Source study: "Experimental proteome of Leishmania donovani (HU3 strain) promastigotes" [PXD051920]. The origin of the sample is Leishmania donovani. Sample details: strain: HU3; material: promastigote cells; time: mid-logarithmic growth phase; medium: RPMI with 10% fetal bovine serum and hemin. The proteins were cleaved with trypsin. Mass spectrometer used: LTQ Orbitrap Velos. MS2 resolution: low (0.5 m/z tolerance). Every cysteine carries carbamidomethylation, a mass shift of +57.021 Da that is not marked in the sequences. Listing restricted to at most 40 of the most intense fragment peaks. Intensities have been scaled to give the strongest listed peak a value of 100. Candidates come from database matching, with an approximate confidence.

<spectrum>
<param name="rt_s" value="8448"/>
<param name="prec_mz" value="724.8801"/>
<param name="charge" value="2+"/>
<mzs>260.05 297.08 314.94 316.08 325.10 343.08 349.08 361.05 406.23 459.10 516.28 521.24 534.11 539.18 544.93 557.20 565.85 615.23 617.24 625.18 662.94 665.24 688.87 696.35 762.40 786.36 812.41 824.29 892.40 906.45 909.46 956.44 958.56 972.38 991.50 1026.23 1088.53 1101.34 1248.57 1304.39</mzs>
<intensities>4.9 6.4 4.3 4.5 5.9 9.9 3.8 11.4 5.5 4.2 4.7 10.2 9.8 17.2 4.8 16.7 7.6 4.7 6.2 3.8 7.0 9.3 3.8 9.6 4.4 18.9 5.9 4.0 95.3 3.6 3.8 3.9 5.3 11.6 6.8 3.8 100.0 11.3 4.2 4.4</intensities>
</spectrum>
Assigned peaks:
  1088.53 y10+
  892.40 y8+
  539.18 b6-H2O+
  557.20 b6+
  361.05 b4+
  343.08 b4-H2O+
  696.35 y6+
  991.50 y9+
  544.93 y10++
Peptide call: SDGTPVPVGFTIMK
ID confidence: high
Mass error: +5.2 ppm; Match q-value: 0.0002; Neutral mass: 1447.746 Da; Order not fixed by the main ion series: S1-T4, P7-V8, G9-K14